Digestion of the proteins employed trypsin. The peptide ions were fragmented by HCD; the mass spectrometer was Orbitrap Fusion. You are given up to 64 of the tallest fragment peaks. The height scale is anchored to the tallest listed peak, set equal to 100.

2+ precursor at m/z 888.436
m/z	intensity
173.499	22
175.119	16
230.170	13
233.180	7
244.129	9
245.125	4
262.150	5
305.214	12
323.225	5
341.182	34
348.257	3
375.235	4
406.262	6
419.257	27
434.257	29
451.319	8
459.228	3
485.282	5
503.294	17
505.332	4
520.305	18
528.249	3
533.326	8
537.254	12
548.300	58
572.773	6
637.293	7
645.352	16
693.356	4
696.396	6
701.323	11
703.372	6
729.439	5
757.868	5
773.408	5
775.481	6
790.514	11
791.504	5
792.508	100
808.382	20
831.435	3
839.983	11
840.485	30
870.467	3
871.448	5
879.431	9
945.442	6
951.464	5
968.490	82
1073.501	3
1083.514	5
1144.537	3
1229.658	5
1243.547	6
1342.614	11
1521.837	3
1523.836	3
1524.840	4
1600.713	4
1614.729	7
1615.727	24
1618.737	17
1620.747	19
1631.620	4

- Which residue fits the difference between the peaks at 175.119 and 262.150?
  A difference of 87.031 is observed; it matches serine (S), residue mass 87.032.

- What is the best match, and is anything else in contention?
  1. [TMTpro]-EVC[Carbamidomethyl]DHQAEQLSR	0.99

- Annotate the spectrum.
  y1 (175.119) | y2-NH3 (245.125) | y2 (262.150) | tag ion (305.214) | y3 (375.235) | a1 (406.262) | b1 (434.257) | y4-H2O (485.282) | y4 (503.294) | a2 (505.332) | b6-H2O++ (528.249) | b2 (533.326) | b6++ (537.254) | b7++ (572.773) | b8++ (637.293) | b3 (693.356) | b9++ (701.323) | y6 (703.372) | b10++ (757.868) | b4 (808.382) | y7 (831.435) | prec-H2O++ (879.431) | b5 (945.442) | y8-NH3 (951.464) | y8 (968.490) | b6 (1073.501) | y9 (1083.514) | b7 (1144.537) | y10 (1243.547) | y11 (1342.614)

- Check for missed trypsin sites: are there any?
  None.

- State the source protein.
  Sperm antigen with calponin homology and coiled-coil domains 1 (Specc1, A0A0G2K5D7), residues 631 to 642.

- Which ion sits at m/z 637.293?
  m/z 637.293 represents b8++, namely the first 8 residues (EVCDHQAE), charge 2+.